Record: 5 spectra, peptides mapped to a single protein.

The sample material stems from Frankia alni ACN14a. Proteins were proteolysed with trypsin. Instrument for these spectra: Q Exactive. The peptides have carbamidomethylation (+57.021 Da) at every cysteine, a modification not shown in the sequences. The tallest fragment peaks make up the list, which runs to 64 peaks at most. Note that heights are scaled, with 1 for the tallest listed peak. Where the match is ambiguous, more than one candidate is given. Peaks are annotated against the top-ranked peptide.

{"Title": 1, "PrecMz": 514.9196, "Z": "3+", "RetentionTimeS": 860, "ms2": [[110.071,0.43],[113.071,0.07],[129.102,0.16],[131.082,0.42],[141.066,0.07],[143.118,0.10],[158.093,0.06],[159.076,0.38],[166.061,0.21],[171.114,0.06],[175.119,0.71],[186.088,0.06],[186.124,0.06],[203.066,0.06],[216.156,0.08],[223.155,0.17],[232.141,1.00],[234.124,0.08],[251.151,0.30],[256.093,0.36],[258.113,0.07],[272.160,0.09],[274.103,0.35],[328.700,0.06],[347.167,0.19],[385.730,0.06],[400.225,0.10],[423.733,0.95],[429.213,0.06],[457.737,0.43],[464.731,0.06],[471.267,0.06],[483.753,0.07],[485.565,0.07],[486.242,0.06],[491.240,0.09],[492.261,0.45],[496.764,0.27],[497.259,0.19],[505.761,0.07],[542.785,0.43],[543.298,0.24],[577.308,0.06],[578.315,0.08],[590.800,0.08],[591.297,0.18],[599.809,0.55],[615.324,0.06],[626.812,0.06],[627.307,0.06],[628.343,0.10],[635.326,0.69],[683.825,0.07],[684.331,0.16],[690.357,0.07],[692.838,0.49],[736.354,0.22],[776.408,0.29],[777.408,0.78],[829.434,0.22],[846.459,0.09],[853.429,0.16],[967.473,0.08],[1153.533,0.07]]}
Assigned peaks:
ion	m/z
y(1)	175.12
y(2)	232.14
y(3)	347.17
y(7)	846.46
y(7)++	423.73
y(8)++	492.26
y(9)++	542.79
y(10)++	599.81
y(11)++	635.33
y(12)++	692.84
y(13)++	736.35
y(13)+++	491.24
b(2)	159.08
b(3)	274.10
y(1)-NH3	158.09
y(4)-NH3	486.24
y(7)-NH3	829.43
y(8)-NH3++	483.75
y(10)-H2O++	590.80
y(10)-NH3++	591.30
y(11)-NH3++	626.81
y(12)-NH3++	684.33
b(2)-H2O	141.07
b(3)-H2O	256.09
a(2)	131.08
internal-AN	186.09
internal-SD	203.07
internal-PFVRD	615.32
imm(H)	110.07
Candidate sequences:
* ASDANTHPFVRDGR (confidence 0.99)

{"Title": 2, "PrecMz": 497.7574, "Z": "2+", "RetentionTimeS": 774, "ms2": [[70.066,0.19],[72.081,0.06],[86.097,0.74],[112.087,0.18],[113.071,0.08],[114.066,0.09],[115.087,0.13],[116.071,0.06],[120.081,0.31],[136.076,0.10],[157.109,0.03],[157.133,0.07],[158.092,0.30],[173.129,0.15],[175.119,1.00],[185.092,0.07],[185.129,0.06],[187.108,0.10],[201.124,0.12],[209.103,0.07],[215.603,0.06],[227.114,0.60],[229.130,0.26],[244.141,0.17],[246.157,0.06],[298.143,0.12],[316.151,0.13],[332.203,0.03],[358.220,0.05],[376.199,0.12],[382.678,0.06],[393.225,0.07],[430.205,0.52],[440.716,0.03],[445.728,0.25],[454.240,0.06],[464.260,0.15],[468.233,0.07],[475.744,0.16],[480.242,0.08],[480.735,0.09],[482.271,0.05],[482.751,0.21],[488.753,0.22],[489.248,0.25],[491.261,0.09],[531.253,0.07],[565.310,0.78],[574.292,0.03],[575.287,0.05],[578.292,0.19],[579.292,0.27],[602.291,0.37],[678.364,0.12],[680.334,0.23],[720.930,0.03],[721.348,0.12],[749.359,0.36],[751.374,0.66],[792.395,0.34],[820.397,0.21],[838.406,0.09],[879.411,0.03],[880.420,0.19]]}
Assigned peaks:
ion	m/z
y(1)	175.12
y(2)	246.16
y(3)	393.23
y(4)	464.26
y(5)	565.31
y(6)	680.33
y(7)	751.37
y(8)++	454.24
b(2)	244.14
b(4)	430.21
b(5)	531.25
b(6)	602.29
b(7)	749.36
b(8)	820.40
y(1)-H2O	157.11
y(1)-NH3	158.09
y(2)-NH3	229.13
y(3)-NH3	376.20
y(8)-NH3++	445.73
b(2)-NH3	227.11
a(6)	574.29
p-H2O++	488.75
p-NH3++	489.25
imm(R-NH3)	112.09
imm(F)	120.08
Candidate sequences:
* SRADTAFAR (confidence 0.99)

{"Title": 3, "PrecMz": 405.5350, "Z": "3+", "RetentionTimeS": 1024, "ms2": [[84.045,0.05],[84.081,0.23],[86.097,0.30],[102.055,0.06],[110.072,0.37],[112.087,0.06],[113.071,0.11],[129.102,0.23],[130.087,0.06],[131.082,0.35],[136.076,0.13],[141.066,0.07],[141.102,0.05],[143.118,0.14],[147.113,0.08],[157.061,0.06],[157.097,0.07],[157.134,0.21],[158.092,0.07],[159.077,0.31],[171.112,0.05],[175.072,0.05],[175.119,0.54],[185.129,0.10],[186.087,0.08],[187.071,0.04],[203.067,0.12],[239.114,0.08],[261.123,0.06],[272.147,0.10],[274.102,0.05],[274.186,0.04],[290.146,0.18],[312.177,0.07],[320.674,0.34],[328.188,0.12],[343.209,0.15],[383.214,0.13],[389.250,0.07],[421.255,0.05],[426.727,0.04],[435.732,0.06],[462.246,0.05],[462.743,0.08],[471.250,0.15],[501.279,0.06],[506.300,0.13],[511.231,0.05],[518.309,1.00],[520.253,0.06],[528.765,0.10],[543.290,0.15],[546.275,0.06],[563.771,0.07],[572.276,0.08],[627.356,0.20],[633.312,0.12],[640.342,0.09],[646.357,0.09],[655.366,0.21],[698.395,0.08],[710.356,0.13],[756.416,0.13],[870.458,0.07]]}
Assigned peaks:
ion	m/z
y(1)	175.12
y(2)	274.19
y(3)	421.26
y(4)	518.31
y(5)	655.37
y(5)++	328.19
y(6)	756.42
y(7)	870.46
y(7)++	435.73
y(8)++	471.25
y(9)++	528.77
y(10)++	572.28
b(2)	159.08
b(3)	274.10
y(1)-NH3	158.09
y(4)-NH3	501.28
y(7)-H2O++	426.73
y(8)-H2O++	462.25
y(8)-NH3++	462.74
y(9)-NH3++	520.25
y(10)-NH3++	563.77
b(2)-H2O	141.07
a(2)	131.08
internal-SD-CO	175.07
internal-AN	186.09
internal-DA	187.07
internal-SD	203.07
internal-TH	239.11
imm(H)	110.07
imm(R-NH3)	112.09
Candidate sequences:
* ASDANTHPFVR (confidence 0.99)

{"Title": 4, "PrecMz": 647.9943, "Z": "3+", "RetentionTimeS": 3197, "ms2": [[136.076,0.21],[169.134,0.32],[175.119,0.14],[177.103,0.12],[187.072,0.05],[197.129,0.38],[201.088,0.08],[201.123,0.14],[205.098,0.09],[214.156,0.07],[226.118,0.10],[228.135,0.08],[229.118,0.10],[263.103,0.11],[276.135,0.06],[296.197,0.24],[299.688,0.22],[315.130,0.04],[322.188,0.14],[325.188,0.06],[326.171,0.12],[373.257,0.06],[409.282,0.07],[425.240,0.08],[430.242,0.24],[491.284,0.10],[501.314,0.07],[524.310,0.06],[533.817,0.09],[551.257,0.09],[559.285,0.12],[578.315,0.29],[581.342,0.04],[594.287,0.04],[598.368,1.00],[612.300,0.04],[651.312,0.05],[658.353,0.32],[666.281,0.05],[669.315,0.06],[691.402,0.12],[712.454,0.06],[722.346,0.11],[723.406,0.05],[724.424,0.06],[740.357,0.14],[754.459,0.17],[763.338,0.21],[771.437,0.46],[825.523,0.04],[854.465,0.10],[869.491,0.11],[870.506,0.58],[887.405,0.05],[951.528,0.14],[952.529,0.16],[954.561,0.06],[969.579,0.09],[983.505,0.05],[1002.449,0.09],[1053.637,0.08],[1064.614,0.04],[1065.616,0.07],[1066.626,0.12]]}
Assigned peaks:
ion	m/z
y(1)	175.12
y(3)	373.26
y(4)	501.31
y(5)	598.37
y(5)++	299.69
y(7)	754.46
y(8)	869.49
b(7)	612.30
b(8)	669.32
b(9)	740.36
b(11)	1002.45
y(5)-NH3	581.34
b(7)-H2O	594.29
b(8)-H2O	651.31
b(9)-H2O	722.35
internal-GLG	228.14
internal-GAF	276.14
internal-VPQ	325.19
Candidate sequences:
* TPDGAGLGAFDADGVPQVVR (confidence 0.99)
Probable co-eluting peptide: VRGLEPAVELLPDGGDFR, charge 3, m/z 647.34; its peaks: y(2) 322.19, y(5) 551.26, y(6) 666.28, y(7) 763.34, b(9) 951.53, b(10) 1064.61

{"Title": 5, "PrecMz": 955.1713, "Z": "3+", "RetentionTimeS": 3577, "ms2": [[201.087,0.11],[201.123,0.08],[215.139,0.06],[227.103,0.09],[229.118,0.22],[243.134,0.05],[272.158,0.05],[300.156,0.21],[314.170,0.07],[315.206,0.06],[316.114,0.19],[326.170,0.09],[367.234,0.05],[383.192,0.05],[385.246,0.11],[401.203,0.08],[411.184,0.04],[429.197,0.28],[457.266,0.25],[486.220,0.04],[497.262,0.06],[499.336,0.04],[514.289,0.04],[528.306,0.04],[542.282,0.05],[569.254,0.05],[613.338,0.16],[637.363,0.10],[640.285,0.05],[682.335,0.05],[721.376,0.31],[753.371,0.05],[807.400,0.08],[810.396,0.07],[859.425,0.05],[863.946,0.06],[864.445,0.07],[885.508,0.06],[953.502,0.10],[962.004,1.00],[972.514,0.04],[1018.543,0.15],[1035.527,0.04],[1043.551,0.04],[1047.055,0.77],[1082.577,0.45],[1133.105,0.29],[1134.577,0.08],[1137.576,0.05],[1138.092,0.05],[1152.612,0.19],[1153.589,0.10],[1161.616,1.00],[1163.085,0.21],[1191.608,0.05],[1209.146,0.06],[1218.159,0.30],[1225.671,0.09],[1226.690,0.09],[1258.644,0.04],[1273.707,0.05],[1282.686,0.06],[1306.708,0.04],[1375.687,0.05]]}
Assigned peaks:
ion	m/z
y(10)	1225.67
y(10)++	613.34
y(12)++	721.38
y(14)++	807.40
y(15)++	863.95
y(17)++	962.00
y(18)++	1018.54
y(19)++	1047.06
y(20)++	1082.58
y(21)++	1133.11
y(22)++	1161.62
y(23)++	1218.16
b(2)	229.12
b(3)	300.16
b(4)	429.20
b(5)	542.28
y(22)-H2O++	1152.61
y(23)-H2O++	1209.15
b(4)-H2O	411.18
b(7)-H2O	682.34
b(8)-H2O	753.37
b(9)-H2O	810.40
a(2)	201.12
a(3)	272.16
a(4)	401.20
a(5)	514.29
internal-AE	201.09
internal-EL-CO	215.14
internal-EL	243.13
internal-AEL	314.17
internal-DAE	316.11
internal-GLPV	367.23
internal-ALVT	385.25
y(15)++ iso1	864.45
Candidate sequences:
* LDAELGTAGLPVLGDTDSERFFALVTR (confidence 0.90)
Probable co-eluting peptide: GRPTPVGTLTLLVDEGSQALAQQEIDR, charge 3, m/z 955.51; its peaks: y(7) 859.43, y(8) 972.51, y(9) 1043.55, y(11) 1258.64

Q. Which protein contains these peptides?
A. Glutamine amidotransferase type-2 domain-containing protein (FRAAL6624, Q0RBD9).

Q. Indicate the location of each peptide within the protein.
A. TPDGAGLGAFDADGVPQVVR (34-53), SRADTAFAR (58-66), ASDANTHPFVR (88-98), ASDANTHPFVRDGR (88-101), LDAELGTAGLPVLGDTDSERFFALVTR (115-141).

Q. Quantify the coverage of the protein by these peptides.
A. The sequence coverage is 70 of 296 residues, equal to 24%.